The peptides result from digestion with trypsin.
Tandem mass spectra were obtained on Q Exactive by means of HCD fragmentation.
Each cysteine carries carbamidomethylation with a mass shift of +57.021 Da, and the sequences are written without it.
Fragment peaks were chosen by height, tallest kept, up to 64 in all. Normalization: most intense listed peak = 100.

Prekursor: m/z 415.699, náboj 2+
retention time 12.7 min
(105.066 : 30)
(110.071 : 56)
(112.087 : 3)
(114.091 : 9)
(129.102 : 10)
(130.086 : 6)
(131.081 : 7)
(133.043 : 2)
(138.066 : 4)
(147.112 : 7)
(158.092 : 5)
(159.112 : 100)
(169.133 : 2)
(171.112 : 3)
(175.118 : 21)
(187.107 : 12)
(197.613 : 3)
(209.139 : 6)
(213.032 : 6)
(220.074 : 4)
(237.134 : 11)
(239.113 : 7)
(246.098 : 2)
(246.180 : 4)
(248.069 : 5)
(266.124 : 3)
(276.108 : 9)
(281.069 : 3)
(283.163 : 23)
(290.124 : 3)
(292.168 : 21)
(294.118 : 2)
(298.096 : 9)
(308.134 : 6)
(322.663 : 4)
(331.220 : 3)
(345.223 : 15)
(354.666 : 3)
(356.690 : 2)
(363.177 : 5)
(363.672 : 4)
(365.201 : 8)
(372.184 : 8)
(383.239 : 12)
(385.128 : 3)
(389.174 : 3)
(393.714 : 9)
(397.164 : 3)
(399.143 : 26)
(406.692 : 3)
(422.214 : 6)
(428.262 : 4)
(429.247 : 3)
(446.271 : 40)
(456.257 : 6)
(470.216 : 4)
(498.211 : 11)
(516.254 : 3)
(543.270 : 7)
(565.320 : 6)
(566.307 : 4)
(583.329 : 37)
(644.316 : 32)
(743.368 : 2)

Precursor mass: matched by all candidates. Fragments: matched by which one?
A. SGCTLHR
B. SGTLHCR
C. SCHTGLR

Option C, SCHTGLR. Series b and y, matched ions: 3 for A, 3 for B and 8 for C.

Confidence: secure
Annotation: immonium H 110.07 | immonium R-NH3 112.09 | immonium C(cam) 133.04 | y1-NH3 158.09 | y1 175.12 | a2 220.07 | b2 248.07 | y5-H2O 2+ 283.16 | y5 2+ 292.17 | y3 345.22 | y6-H2O 2+ 363.18 | y6-NH3 2+ 363.67 | y6 2+ 372.18 | b3 385.13 | internal-CHT 399.14 | precursor-H2O 2+ 406.69 | y4-H2O 428.26 | y4-NH3 429.25 | y4 446.27 | y5-H2O 565.32 | y5-NH3 566.31 | y5 583.33